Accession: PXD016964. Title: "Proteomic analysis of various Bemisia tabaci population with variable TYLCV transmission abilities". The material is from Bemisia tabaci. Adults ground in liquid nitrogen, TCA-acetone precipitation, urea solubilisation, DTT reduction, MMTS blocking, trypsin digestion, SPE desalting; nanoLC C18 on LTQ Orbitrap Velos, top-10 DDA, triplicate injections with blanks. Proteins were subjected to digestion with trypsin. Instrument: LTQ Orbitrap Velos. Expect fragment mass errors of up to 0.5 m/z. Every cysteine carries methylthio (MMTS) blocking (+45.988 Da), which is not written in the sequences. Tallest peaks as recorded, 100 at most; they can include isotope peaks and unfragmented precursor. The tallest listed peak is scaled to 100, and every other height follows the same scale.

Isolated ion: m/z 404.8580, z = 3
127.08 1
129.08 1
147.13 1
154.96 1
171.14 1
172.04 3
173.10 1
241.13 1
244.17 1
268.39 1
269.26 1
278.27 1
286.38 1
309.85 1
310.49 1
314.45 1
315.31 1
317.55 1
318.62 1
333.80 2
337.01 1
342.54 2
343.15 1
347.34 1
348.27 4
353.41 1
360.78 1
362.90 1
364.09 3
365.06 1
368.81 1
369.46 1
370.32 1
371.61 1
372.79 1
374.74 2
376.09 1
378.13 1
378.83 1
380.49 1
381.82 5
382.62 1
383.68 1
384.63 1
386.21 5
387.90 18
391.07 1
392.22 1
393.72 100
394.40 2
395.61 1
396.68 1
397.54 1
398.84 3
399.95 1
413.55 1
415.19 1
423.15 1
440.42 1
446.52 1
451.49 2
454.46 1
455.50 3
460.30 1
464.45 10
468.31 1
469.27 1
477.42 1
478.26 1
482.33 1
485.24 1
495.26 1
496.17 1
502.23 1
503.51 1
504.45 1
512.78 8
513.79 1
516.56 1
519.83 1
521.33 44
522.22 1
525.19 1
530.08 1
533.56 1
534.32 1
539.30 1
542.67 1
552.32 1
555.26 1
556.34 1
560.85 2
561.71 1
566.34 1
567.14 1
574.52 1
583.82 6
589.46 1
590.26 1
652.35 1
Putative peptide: GNNEDQTHGIK
Assignment confidence: 99%
Mods: none; Monoisotopic mass: 1211.5531 Da; Error: -0.7 ppm; Explained intensity: 21%; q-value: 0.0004; Source protein: Chaperonin GroEL (A0A7S5LJV6); Taxon: Bemisia tabaci; Precursor neutral mass: 1211.552 Da
Identified fragments: 172.04 b2; 464.45 y8²⁺; 521.33 y9²⁺